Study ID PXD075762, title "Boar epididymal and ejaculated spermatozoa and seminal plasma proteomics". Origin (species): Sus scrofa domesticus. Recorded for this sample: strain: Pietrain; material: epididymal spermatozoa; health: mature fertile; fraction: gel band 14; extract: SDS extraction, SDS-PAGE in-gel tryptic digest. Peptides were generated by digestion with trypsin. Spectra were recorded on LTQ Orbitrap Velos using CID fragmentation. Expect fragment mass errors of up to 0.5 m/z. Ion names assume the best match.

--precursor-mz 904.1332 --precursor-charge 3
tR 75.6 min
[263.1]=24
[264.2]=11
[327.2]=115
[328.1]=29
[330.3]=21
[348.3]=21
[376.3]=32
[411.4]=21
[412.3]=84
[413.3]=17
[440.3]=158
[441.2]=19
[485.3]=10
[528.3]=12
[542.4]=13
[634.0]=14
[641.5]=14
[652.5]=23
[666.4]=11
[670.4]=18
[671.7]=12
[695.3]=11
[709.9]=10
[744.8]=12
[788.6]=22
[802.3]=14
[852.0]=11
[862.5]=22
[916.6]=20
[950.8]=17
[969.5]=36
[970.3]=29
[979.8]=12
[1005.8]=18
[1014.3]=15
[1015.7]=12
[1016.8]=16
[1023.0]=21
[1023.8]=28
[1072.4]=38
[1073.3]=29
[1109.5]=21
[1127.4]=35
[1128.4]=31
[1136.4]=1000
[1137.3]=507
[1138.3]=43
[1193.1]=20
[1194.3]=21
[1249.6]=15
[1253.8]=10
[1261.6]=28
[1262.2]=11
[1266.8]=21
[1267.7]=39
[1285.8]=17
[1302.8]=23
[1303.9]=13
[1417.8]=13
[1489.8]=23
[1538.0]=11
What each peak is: y6 at 788.6; y11 at 1302.8; y20^2 at 1136.4; y22^2 +HI at 1261.6; b2 +[Acetyl]-M[Oxidation]H at 327.2; b3 +I at 440.3; b9 at 1109.5; a3 at 412.3; b3+i at 441.2; y11+i at 1303.9
Best match: [Acetyl]-M[Oxidation]HIPESLQDLADSEAVQFLKRPK
Confidence in the match: secure
PTMs: acetylation on the N-terminus and oxidation on M1 | Chemical formula: C119H192N32O38S | Precursor error: -0.7 ppm | Cleavages seen: 6 of 22 | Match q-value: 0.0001 | Neutral mass: 2709.378 Da | Residues the ladder does not order: P4-D9, L10-D12, S13-Q17, F18-K23